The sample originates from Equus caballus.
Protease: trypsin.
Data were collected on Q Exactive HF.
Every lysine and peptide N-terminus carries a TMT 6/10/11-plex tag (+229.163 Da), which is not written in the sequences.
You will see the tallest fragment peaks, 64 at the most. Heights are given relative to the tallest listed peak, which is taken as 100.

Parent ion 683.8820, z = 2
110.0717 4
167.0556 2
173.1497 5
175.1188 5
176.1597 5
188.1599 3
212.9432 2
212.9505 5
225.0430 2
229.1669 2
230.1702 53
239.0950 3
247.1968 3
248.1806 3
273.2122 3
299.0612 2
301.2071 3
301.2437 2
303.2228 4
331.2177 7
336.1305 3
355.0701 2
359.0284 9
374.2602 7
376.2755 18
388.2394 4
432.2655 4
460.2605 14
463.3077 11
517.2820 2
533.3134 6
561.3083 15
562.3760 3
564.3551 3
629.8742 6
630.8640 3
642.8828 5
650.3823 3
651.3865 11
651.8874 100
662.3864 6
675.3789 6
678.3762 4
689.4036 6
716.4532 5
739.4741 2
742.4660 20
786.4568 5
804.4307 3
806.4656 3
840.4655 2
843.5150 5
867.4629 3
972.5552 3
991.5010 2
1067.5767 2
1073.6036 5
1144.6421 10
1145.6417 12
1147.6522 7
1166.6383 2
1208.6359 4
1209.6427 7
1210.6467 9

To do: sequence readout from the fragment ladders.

With m/z 683.8820 and charge 2+, the precursor has a neutral mass of 1365.749 Da.

The y ladder begins at 19.018 (water plus a proton) and is read from the C-terminus:
y1 376.2755: +357.2577 = K(+229.16)
y2 463.3077: +87.0322 = S
y3 562.3760: +99.0683 = V
y5 806.4656: +244.0896 = a gap, perhaps M(+15.99) + P
The last y ion falls 560.29 short of MH+, which corresponds to a gap, left open

b series, read from the N-terminus, beginning at a proton (1.007):
b1 331.2177: +330.2104 = T with the terminal +229.16
b2 460.2605: +129.0428 = E
b3 561.3083: +101.0478 = T
b? 991.5010: +430.1927 = a gap, left open
Delta (MH+ - H2O - last b): 357.25 = K(+229.16)

Sequence with mass gaps: TET{244.0896}VSK.

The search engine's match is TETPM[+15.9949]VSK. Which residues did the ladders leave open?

244.0896 = PM[+15.9949] (calculated 244.088)
The peptide's calculated mass is 1365.758 Da.

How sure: 0.99
Identified fragments: 230.1702 cleaved tag, 303.2228 a1, 331.2177 b1, 376.2755 y1, 432.2655 a2, 460.2605 b2, 463.3077 y2, 533.3134 a3, 561.3083 b3, 562.3760 y3, 651.8874 prec-CH4SO++, 675.3789 prec-NH3++, 742.4660 y5-CH4SO, 806.4656 y5, 840.4655 b6-CH4SO, 843.5150 y6-CH4SO, 972.5552 y7-CH4SO, 991.5010 b7